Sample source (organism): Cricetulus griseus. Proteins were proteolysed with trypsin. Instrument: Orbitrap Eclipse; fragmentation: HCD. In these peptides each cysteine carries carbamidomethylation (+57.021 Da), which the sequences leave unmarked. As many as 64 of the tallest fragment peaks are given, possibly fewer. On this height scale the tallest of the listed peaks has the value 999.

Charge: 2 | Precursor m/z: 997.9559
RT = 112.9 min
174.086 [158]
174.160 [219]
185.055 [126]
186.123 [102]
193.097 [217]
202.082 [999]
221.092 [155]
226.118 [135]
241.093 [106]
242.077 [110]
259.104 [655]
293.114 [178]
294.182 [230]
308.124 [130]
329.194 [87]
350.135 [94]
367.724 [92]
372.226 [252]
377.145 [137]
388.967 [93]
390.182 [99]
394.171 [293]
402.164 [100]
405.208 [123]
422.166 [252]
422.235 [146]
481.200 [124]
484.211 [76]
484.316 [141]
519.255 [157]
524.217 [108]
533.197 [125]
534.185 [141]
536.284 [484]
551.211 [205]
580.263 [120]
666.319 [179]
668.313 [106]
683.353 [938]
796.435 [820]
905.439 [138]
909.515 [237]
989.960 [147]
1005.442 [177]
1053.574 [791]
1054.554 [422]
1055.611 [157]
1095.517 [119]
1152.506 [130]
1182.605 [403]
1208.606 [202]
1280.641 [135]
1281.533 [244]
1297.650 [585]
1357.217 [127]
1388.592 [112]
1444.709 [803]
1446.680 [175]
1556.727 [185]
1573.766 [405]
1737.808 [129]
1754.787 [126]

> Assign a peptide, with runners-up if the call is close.
NSGYEFDEGSIIFNQFK (confidence 99%)

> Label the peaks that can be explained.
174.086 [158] a2
174.160 [219] unassigned
185.055 [126] b2-NH3
186.123 [102] unassigned
193.097 [217] GY-CO internal
202.082 [999] b2
221.092 [155] GY internal
226.118 [135] unassigned
241.093 [106] b3-H2O
242.077 [110] b3-NH3
259.104 [655] b3
293.114 [178] YE internal
294.182 [230] y2
308.124 [130] SGY internal
329.194 [87] unassigned
350.135 [94] GYE internal
367.724 [92] unassigned
372.226 [252] unassigned
377.145 [137] unassigned
388.967 [93] unassigned
390.182 [99] unassigned
394.171 [293] a4
402.164 [100] unassigned
405.208 [123] y3-NH3
422.166 [252] b4
422.235 [146] y3
481.200 [124] unassigned
484.211 [76] unassigned
484.316 [141] unassigned
519.255 [157] y4-NH3
524.217 [108] unassigned
533.197 [125] b5-H2O
534.185 [141] b5-NH3
536.284 [484] y4
551.211 [205] b5
580.263 [120] unassigned
666.319 [179] y5-NH3
668.313 [106] unassigned
683.353 [938] y5
796.435 [820] y6
905.439 [138] unassigned
909.515 [237] y7
989.960 [147] unassigned
1005.442 [177] unassigned
1053.574 [791] y9
1054.554 [422] unassigned
1055.611 [157] unassigned
1095.517 [119] unassigned
1152.506 [130] unassigned
1182.605 [403] y10
1208.606 [202] unassigned
1280.641 [135] unassigned
1281.533 [244] unassigned
1297.650 [585] y11
1357.217 [127] unassigned
1388.592 [112] unassigned
1444.709 [803] y12
1446.680 [175] unassigned
1556.727 [185] y13-NH3
1573.766 [405] y13
1737.808 [129] unassigned
1754.787 [126] unassigned

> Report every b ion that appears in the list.
b2, b3, b4 and b5.

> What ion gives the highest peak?
mz=202.082; ion=b2; description=the first 2 residues (NS), charge 1+

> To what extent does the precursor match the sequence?
Since the calculated m/z is 997.9602, the error works out to -4.3 ppm.